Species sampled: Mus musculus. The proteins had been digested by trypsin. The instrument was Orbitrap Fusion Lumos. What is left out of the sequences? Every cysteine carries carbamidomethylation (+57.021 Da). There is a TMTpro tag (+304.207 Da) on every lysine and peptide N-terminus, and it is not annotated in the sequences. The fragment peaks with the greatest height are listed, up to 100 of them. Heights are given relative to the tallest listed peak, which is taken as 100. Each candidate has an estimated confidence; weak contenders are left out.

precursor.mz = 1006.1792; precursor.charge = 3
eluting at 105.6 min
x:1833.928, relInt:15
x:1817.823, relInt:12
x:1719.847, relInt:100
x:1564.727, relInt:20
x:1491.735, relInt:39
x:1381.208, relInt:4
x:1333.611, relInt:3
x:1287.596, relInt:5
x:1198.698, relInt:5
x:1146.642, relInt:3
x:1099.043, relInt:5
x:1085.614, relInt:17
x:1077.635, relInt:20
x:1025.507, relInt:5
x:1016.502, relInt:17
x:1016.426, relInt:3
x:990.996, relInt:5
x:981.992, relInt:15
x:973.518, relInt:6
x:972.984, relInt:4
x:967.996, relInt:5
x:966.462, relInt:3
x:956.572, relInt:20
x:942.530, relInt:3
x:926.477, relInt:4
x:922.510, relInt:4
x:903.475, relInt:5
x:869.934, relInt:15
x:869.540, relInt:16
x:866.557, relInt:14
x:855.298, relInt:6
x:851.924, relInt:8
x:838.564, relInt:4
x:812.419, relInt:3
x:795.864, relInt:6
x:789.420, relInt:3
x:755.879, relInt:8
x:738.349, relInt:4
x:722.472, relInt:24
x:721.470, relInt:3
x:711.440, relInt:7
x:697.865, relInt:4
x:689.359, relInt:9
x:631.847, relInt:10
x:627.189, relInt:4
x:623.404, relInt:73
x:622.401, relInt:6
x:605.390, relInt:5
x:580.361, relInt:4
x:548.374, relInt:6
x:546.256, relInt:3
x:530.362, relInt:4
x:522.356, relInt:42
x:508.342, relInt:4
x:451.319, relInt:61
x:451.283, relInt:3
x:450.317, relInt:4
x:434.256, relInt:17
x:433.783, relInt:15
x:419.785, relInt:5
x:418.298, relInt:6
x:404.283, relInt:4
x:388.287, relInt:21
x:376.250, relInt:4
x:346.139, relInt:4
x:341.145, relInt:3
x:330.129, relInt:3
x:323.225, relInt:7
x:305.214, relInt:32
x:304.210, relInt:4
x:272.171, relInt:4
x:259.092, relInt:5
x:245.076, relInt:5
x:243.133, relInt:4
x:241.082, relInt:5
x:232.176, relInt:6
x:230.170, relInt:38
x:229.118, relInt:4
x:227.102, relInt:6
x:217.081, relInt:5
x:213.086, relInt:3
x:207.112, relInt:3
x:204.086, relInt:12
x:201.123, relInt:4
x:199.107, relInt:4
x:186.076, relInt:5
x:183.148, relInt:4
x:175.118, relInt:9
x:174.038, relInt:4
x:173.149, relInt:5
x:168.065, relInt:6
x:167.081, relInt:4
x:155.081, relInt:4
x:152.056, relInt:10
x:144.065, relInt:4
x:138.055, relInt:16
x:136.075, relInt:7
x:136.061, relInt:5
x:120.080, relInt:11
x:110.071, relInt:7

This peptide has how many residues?
Residue count: 18.

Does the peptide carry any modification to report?
Modified: yes (phosphorylation on S5).

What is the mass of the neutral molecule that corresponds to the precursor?
Mass (neutral) 3015.516 Da, computed as (m/z − 1.00728) × 3.

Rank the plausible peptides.
EKPDS[Phospho]DDDLDIESFVTAK
Confidence: very strong

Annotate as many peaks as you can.
623.40 -> y3, 451.32 -> y1, 522.36 -> y2, 305.21 -> cleaved tag, 722.47 -> y4, 956.57 -> y6, 1085.61 -> y7, 434.26 -> b1, 869.54 -> y5, 433.78 -> b2^2, 981.99 -> b12-H3PO4^2, 1833.93 -> b11-H3PO4, 866.56 -> b2, 120.08 -> F immonium, 631.85 -> b6-H3PO4^2, 689.36 -> b7-H3PO4^2, 795.86 -> b8^2, 973.52 -> p-H3PO4^3, 605.39 -> y3-H2O, 1025.51 -> b13-H3PO4^2, 1198.70 -> y8, 1099.04 -> b14-H3PO4^2, 738.35 -> b7^2, 838.56 -> a2, 966.46 -> b11^2

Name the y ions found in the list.
y1, y2, y3, y4, y5, y6, y7 and y8.